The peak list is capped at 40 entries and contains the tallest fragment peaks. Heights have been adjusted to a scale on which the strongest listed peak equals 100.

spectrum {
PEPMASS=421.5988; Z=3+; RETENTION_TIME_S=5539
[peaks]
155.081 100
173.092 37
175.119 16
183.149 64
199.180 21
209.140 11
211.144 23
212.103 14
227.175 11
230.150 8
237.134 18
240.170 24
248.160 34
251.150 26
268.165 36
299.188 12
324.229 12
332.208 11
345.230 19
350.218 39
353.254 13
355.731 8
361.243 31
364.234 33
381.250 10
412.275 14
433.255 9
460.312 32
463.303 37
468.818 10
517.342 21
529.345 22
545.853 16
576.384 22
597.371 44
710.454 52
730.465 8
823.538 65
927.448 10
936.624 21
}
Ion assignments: y2 +TK (248.160); y3 +L (361.243); y4 +V (460.312); y5 +H (597.371); y5^2 (299.188); y6 +L (710.454); y6^2 (355.731); y7 +L (823.538); y7^2 (412.275); y8 +I (936.624); y8^2 (468.818); y9^2 +P (517.342); y9^3 (345.230); y10^2 +G (545.853); b2 +AT (173.092); y2-18 (230.150); b2-18 (155.081); b3-18 (212.103); internal-PI-28 (183.149); internal-IL-28 (199.180); internal-HV-28 (209.140); internal-PI (211.144); internal-IL (227.175); internal-HV (237.134); internal-LH (251.150); internal-GPI (268.165); internal-PIL (324.229); internal-LHV (350.218); internal-LLH (364.234); internal-GPIL (381.250); internal-LLHV (463.303)
Proposed sequence: ATGPILLHVLTK [99%]
PTMs: none | Calculated monoisotopic mass: 1261.7758 Da | Share of listed intensity explained: 87% | Bond coverage: 9 of 11 | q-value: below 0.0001 | Source protein: 1-deoxy-D-xylulose-5-phosphate synthase (dxs, Q5LX42) | Taxon: Ruegeria pomeroyi | Observed mass: 1261.775 Da

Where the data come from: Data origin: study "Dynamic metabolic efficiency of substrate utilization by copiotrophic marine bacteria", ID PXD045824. The study covers Alteromonas macleodii and Ruegeria pomeroyi DSS-3. Conditions of this sample: strain: DSS-3; material: cells; medium: acetate. Proteins were digested with trypsin. Spectra were acquired on Orbitrap Fusion.